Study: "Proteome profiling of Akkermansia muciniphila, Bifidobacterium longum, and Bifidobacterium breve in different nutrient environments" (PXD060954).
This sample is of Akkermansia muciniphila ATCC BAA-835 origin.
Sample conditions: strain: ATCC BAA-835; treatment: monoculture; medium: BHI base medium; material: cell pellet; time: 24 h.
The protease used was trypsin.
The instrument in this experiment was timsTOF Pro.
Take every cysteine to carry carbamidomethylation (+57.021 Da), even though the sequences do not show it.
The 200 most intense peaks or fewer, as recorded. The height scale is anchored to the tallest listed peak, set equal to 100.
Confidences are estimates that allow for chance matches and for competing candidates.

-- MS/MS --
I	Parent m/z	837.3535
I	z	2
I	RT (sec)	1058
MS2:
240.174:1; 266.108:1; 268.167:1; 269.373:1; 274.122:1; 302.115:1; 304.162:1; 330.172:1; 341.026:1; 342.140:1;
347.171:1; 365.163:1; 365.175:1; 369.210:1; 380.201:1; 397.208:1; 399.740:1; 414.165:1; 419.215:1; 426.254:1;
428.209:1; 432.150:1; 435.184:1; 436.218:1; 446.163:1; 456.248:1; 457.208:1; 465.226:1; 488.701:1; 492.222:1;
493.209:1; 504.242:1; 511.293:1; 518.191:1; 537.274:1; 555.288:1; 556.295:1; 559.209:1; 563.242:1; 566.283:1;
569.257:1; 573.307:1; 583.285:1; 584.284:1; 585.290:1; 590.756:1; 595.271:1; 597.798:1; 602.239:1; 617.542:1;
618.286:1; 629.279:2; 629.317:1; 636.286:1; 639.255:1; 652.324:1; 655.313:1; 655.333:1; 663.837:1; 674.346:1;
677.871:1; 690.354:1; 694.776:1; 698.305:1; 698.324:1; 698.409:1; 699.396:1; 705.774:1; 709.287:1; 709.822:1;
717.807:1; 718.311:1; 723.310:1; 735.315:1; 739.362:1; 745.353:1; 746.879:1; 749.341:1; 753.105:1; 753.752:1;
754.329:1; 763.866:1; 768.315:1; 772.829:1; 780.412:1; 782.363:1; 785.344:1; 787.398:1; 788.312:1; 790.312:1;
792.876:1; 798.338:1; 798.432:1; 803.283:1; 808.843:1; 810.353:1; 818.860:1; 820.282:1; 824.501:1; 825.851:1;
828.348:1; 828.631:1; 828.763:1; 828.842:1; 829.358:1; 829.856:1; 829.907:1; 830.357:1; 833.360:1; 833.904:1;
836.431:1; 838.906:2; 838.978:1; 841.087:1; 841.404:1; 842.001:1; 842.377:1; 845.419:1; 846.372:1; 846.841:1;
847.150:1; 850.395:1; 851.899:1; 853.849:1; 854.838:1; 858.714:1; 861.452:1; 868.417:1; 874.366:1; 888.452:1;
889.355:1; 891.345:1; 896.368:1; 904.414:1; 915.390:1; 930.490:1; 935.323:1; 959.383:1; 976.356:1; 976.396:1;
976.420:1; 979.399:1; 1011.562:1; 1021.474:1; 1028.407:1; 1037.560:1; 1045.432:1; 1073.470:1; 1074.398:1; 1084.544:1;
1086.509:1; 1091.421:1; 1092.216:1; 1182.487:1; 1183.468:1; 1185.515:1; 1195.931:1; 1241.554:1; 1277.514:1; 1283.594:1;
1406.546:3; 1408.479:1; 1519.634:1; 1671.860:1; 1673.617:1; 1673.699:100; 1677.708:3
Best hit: GPIEWDSEMHGMER 90%
Mods: none; Molecular formula: C70H104N20O24S2; Calculated monoisotopic mass: 1672.6974 Da; Bond coverage: 10 of 13; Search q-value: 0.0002; Species: Akkermansia muciniphila; Specificity: one end was not made by the enzyme; Residues the ladder does not order: E8-M9, G11-M12, E13-R14
Marked peaks:
240.174	a3
268.167	b3
304.162	y2
369.210	a4
397.208	b4
488.701	y8++
492.222	y4
555.288	a5
556.295	a5 isotope
583.285	b5
584.284	b5 isotope
629.279	y5
639.255	y10++
694.776	y11-H2O++
785.344	b7
808.843	y13++
828.348	precursor-H2O++
828.842	precursor-NH3++
889.355	y7
896.368	b8-H2O
976.396	y8
1045.432	b9
1074.398	y9-NH3
1091.421	y9
1182.487	b10
1406.546	y11
1519.634	y12
1673.699	precursor